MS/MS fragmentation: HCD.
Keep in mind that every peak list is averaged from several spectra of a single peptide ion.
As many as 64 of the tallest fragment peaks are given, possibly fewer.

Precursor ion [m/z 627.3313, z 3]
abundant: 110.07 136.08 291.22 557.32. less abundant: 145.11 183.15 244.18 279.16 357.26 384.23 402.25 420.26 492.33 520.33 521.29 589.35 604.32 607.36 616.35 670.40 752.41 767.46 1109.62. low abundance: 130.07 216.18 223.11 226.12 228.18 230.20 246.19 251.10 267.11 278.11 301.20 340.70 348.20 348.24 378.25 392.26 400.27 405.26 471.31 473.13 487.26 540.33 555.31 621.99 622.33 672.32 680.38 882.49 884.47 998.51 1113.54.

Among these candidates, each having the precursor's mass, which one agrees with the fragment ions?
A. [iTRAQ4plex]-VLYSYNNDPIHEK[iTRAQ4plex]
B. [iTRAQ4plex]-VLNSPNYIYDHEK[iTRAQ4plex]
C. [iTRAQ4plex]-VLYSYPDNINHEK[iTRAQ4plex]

The answer is A, [iTRAQ4plex]-VLYSYNNDPIHEK[iTRAQ4plex].

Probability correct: 99%
Fragment annotation: 291.22 -> y1; 420.26 -> y2; 557.32 -> y3; 279.16 -> y3^2; 670.40 -> y4; 767.46 -> y5; 384.23 -> y5^2; 882.49 -> y6; 244.18 -> b1; 357.26 -> b2; 520.33 -> b3; 607.36 -> b4; 884.47 -> b6; 998.51 -> b7; 1113.54 -> b8; 402.25 -> y2-18; 672.32 -> y10-17^2; 589.35 -> b4-18; 752.41 -> b5-18; 216.18 -> a1; 492.33 -> a3; 223.11 -> int(YS-28); 251.10 -> int(YS); 267.11 -> int(HE); 278.11 -> int(YN); 348.20 -> int(PIH); 110.07 -> immonium H; 136.08 -> immonium Y; 145.11 -> tag ion